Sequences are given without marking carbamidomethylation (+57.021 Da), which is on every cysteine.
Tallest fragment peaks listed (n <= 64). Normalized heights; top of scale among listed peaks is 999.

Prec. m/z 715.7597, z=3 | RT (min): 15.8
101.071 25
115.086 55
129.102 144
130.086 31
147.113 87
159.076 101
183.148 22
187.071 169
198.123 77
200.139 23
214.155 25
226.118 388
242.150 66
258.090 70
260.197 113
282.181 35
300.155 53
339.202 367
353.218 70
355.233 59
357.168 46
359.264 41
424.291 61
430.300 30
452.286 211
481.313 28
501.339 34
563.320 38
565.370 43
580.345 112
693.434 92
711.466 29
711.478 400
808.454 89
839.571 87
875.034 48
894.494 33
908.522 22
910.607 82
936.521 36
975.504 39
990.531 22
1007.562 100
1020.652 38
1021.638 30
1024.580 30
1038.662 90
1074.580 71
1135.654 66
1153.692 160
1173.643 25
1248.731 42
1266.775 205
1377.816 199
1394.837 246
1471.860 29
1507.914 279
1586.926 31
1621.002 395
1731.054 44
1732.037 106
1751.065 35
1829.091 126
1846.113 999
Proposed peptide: DAIPQLIQLDQAKPLAAVLK
Confidence: 99%
Monoisotopic mass: 2144.2569 Da
Mass error: +0.2 ppm
Bond coverage: 17 of 19
Assigned peaks: 101.071 -> imm(Q) | 129.102 -> y1-H2O | 130.086 -> y1-NH3 | 147.113 -> y1 | 159.076 -> a2 | 187.071 -> b2 | 198.123 -> PQ-CO internal | 200.139 -> AK internal | 214.155 -> QL-CO internal | 226.118 -> PQ internal | 242.150 -> QL internal | 260.197 -> y2 | 282.181 -> AIP internal | 300.155 -> b3 | 339.202 -> IPQ internal | 353.218 -> PLAA internal | 355.233 -> QLI internal | 359.264 -> y3 | 430.300 -> y4 | 452.286 -> IPQL internal | 501.339 -> y5 | 565.370 -> PLAAVL internal | 580.345 -> PQLIQ internal | 711.478 -> y7 | 839.571 -> y8 | 875.034 -> y16^2 | 910.607 -> y9 | 1021.638 -> y10-NH3 | 1038.662 -> y10 | 1153.692 -> y11 | 1266.775 -> y12 | 1377.816 -> y13-NH3 | 1394.837 -> y13 | 1507.914 -> y14 | 1621.002 -> y15 | 1731.054 -> y16-H2O | 1732.037 -> y16-NH3 | 1829.091 -> y17-NH3 | 1846.113 -> y17

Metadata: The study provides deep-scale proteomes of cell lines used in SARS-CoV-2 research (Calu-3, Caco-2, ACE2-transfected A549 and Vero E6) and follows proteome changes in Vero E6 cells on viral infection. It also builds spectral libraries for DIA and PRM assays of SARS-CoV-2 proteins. Digest: trypsin. The spectra were recorded on Orbitrap Fusion Lumos.